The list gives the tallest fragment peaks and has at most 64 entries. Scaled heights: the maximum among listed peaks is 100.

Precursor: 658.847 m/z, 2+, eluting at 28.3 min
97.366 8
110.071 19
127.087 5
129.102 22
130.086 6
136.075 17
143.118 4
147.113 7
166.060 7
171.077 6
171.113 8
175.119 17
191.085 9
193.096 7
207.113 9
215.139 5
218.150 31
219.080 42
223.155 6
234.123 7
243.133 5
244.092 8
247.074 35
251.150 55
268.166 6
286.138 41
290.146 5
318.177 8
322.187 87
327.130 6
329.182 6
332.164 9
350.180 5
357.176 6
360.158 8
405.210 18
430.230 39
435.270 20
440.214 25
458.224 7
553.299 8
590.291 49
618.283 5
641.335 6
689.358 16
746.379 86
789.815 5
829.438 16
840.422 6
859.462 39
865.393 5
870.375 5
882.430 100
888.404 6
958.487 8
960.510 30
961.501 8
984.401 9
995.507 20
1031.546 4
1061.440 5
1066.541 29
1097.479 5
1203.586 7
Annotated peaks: y1-H2O = 129.102 | y1-NH3 = 130.086 | a2 = 143.118 | y1 = 147.113 | b2 = 171.113 | GDA internal = 244.092 | b3 = 286.138 | y3 = 318.177 | a4 = 329.182 | b4 = 357.176 | y4 = 405.210 | y9++ = 430.230 | b5-H2O = 440.214 | b5 = 458.224 | b6-H2O = 553.299 | y6 = 590.291 | y7 = 689.358 | y8 = 746.379 | y9 = 859.462 | y10 = 960.510 | y11 = 1031.546 | y13 = 1203.586
Candidate: LGDATLGVGQSGNK - 90%
Calculated monoisotopic mass: 1315.6732 Da; Cleavages seen: 11 of 13; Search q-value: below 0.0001; Taxon: Paracoccus denitrificans; Measured neutral mass: 1315.679 Da; Residues whose order the peaks leave open: G9-Q10, G12-N13

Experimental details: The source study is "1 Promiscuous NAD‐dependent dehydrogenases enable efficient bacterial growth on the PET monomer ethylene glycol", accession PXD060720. Taxon: Paracoccus denitrificans SD1. Sample conditions: material: cells. The peptides result from digestion with trypsin. Setup: Orbitrap Exploris 480, HCD.